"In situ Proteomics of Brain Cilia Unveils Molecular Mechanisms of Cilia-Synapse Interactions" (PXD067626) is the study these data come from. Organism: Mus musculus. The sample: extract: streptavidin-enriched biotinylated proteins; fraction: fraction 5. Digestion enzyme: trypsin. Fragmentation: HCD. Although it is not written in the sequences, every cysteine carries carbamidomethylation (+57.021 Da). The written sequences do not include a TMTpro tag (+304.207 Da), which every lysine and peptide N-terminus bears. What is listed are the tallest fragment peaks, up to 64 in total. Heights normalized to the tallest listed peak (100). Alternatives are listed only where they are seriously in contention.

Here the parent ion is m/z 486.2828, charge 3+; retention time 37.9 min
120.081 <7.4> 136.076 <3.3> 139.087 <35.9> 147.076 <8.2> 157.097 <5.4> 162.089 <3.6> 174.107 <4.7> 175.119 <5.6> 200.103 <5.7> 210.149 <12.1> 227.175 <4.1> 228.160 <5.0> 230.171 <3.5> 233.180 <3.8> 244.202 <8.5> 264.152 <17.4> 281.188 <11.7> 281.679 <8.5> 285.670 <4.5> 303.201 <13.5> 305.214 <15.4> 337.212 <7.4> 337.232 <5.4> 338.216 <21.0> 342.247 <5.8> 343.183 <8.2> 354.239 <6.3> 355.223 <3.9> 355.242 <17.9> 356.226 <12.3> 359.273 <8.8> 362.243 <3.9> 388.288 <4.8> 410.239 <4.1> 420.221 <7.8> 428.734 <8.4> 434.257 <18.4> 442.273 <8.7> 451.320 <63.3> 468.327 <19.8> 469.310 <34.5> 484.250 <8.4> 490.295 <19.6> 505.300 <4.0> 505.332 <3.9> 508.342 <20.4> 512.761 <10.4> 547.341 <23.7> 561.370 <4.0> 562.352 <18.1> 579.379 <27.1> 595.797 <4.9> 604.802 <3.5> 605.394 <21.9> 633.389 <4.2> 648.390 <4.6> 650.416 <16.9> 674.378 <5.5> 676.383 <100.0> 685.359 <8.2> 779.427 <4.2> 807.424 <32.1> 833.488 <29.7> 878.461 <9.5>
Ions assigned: 281.679 y2-NH3 2+ | 305.214 cleaved tag | 434.257 b1 | 451.320 y1 | 547.341 b2 | 561.370 y2-H2O | 562.352 y2-NH3 | 579.379 y2 | 633.389 y3-NH3 | 648.390 a3 | 650.416 y3 | 676.383 b3 | 779.427 a4 | 807.424 b4 | 878.461 b5
Candidate: EIEMAQK (very strong, 99%)
Molecular formula: C51[13C]14H111N11[15N]4O19S
Mass error: +0.9 ppm
Intensity explained: 42%
Bonds covered: 6 of 6
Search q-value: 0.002
Source protein: Focal adhesion kinase 1 (Ptk2, P34152)
Measured neutral mass: 1455.827 Da